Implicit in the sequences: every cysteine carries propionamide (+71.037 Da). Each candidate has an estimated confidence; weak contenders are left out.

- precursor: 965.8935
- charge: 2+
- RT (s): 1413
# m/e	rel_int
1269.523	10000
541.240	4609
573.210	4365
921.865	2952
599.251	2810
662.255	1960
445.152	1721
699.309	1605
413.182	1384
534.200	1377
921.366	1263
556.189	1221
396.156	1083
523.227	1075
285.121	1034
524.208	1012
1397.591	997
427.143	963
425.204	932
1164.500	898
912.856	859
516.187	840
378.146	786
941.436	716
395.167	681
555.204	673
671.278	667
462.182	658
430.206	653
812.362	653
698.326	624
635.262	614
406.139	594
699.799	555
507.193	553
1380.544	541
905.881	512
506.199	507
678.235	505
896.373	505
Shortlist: no confident match
Measured neutral mass: 1929.772 Da

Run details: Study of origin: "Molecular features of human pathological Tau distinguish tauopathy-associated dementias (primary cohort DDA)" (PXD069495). Source organism: Homo sapiens. Sample conditions: material: cerebral cortex; clinical group: Alzheimer disease; extract: sarkosyl-insoluble fraction. The proteins were cleaved with trypsin. Recorded on timsTOF Pro.